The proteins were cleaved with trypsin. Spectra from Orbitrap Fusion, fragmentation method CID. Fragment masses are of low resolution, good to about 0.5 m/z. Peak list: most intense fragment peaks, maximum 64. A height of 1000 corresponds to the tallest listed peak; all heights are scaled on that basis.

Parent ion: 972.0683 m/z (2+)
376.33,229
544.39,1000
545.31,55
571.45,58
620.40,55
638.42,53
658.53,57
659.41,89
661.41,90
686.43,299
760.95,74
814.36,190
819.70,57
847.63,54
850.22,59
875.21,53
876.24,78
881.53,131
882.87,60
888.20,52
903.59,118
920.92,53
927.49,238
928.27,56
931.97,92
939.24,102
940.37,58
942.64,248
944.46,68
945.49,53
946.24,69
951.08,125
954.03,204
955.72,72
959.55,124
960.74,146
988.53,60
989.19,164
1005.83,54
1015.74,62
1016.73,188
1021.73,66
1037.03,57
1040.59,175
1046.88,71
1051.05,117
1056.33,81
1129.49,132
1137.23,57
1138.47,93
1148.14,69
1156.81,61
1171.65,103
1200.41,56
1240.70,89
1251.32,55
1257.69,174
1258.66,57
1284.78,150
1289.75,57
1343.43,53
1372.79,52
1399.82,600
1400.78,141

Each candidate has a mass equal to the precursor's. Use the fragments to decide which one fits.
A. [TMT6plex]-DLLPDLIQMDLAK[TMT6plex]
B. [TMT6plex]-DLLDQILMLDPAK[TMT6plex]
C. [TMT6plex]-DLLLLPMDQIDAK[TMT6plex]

[TMT6plex]-DLLDQILMLDPAK[TMT6plex], labeled B. Matching b and y ions: 6 for A, 16 for B and 4 for C.

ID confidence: 99%
Peak annotations: 376.33 (y1+), 544.39 (y3+), 545.31 (y3+ iso1), 571.45 (b3+), 658.53 (a4+), 659.41 (y4+), 686.43 (b4+), 814.36 (b5+), 903.59 (y6+), 927.49 (b6+), 1016.73 (y7+), 1040.59 (b7+), 1171.65 (b8+), 1240.70 (y9-NH3+), 1257.69 (y9+), 1258.66 (y9+ iso1), 1284.78 (b9+), 1372.79 (y10+), 1399.82 (b10+), 1400.78 (b10+ iso1)